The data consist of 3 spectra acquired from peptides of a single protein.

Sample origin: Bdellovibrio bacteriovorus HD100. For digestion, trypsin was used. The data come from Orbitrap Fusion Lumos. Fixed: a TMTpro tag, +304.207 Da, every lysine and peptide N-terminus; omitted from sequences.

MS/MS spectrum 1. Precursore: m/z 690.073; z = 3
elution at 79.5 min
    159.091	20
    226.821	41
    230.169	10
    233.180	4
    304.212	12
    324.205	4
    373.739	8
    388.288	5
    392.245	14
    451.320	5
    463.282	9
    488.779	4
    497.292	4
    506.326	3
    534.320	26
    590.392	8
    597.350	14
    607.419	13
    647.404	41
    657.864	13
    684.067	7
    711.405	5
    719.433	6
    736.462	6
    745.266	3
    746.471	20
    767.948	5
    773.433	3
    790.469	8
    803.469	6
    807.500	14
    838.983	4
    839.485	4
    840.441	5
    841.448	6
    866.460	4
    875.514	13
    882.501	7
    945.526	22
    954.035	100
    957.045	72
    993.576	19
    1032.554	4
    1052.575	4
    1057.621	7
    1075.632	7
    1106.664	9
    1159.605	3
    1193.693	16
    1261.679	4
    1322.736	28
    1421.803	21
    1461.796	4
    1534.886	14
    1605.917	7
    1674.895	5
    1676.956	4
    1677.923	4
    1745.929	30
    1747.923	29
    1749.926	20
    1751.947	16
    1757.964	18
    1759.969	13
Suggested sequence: SAALVESLWAEKR
Confidence in the match: 0.99
Interpreted peaks:
607.419 y2
304.212 y2^2
736.462 y3
807.500 y4
993.576 y5
497.292 y5^2
1106.664 y6
1193.693 y7
597.350 y7^2
1322.736 y8
1421.803 y9
711.405 y9^2
1534.886 y10
767.948 y10^2
1605.917 y11
803.469 y11^2
1676.956 y12
838.983 y12^2
392.245 b1
463.282 b2
534.320 b3
647.404 b4
746.471 b5
875.514 b6
1075.632 b8
1461.796 b11
590.392 y2-17
719.433 y3-17
790.469 y4-17
488.779 y5-17^2
1057.621 b8-18
506.326 a3
684.067 prec-18^3
159.091 immonium W
839.485 y12^2 isotope

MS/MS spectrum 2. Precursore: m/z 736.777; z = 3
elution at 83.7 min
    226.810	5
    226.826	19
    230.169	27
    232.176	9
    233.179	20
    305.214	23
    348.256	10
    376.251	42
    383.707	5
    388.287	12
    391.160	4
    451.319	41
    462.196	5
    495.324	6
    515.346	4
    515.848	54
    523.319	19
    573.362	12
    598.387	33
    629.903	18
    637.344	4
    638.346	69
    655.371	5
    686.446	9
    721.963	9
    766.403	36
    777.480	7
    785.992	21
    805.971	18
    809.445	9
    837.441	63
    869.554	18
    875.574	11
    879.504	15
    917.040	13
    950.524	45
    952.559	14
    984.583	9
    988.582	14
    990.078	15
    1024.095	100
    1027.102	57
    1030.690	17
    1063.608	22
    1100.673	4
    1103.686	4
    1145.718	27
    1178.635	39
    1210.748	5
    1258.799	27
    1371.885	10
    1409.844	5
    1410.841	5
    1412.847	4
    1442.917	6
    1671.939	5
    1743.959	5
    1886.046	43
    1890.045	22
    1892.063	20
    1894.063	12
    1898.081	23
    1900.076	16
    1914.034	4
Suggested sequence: AFDQAIIDKFK
Confidence in the match: 0.99
Interpreted peaks:
451.319 y1
598.387 y2
1030.690 y3
515.848 y3^2
1145.718 y4
573.362 y4^2
1258.799 y5
629.903 y5^2
1371.885 y6
686.446 y6^2
1442.917 y7
721.963 y7^2
785.992 y8^2
917.040 y10^2
376.251 b1
523.319 b2
638.346 b3
766.403 b4
837.441 b5
950.524 b6
1063.608 b7
1178.635 b8
805.971 b9^2
879.504 b10^2
777.480 y8-17^2
348.256 a1
495.324 a2
809.445 a5
391.160 FDQ internal
462.196 FDQA internal
305.214 intact tag

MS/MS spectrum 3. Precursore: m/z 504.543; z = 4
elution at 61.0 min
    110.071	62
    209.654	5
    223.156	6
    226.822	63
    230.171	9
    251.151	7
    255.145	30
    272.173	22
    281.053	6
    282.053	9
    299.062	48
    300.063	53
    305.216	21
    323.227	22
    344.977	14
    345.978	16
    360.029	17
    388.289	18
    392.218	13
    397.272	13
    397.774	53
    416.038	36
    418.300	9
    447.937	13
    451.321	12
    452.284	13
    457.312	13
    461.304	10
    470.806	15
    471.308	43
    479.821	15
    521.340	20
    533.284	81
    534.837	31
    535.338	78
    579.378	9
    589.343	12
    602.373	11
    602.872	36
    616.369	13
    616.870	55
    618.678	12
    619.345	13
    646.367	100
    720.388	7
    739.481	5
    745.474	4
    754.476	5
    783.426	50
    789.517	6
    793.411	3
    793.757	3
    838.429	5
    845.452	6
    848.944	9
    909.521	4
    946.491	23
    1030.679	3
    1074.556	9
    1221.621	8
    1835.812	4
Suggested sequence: GKFQYHLFNPR
Confidence in the match: 0.99
Interpreted peaks:
272.173 y2
533.284 y4
646.367 y5
783.426 y6
392.218 y6^2
946.491 y7
1074.556 y8
1221.621 y9
397.774 b2^2
471.308 b3^2
535.338 b4^2
616.870 b5^2
255.145 y2-17
223.156 HL-28 internal
251.151 HL internal
110.071 immonium H
305.216 intact tag

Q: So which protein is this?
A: N-acetyltransferase domain-containing protein (Bd2465, Q6MKD4).

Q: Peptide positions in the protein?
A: GKFQYHLFNPR (2-12), AFDQAIIDKFK (88-98), SAALVESLWAEKR (196-208).

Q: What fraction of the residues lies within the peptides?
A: Sequence coverage is 16% (35 of 225 residues).